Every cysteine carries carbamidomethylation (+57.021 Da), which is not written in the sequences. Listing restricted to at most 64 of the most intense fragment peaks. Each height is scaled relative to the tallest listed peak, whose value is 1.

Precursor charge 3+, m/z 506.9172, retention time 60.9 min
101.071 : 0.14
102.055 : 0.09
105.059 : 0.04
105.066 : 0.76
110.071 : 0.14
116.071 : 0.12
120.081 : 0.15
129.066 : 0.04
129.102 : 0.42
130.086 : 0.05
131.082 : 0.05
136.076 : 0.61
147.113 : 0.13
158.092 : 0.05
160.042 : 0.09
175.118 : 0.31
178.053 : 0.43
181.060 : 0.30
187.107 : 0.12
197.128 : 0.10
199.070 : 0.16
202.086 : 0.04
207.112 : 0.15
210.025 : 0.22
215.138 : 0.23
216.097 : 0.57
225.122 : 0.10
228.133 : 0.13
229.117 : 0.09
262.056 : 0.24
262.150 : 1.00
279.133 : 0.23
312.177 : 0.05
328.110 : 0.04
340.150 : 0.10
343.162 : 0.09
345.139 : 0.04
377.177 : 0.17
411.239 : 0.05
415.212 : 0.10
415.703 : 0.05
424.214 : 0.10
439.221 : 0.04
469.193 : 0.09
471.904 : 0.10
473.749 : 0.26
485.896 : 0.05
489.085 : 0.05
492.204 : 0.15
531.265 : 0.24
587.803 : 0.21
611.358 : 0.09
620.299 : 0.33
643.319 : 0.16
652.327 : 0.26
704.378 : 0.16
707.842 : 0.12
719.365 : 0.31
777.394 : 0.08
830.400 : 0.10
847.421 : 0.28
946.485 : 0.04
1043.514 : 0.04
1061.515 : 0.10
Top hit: SQELDVQVKDDSR
Confidence: confident
Mods: none
Calculated mass: 1517.7322 Da
Error: -1.6 ppm
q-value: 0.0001
Annotation:
- y1+, 175.118
- y2+, 262.150
- y3+, 377.177
- y4+, 492.204
- y5+, 620.299
- y6+, 719.365
- y7+, 847.421
- y7++, 424.214
- y8+, 946.485
- y8++, 473.749
- y9+, 1061.515
- y9++, 531.265
- y10++, 587.803
- y11++, 652.327
- b2+, 216.097
- b3+, 345.139
- y1-NH3+, 158.092
- y7-NH3+, 830.400
- y7-H2O++, 415.212
- y7-NH3++, 415.703
- y9-H2O+, 1043.514
- y11-H2O++, 643.319
- y12-NH3++, 707.842
- b2-NH3+, 199.070
- b3-NH3+, 328.110
- int(VQ), 228.133
- int(LD), 229.117
- int(DVQ), 343.162
- Imm-Q, 101.071
- Imm-E, 102.055

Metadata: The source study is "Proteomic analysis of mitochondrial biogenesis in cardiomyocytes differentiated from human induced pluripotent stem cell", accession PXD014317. The study covers Homo sapiens and Mus musculus. Cleaved with trypsin. MS/MS acquired on Q Exactive.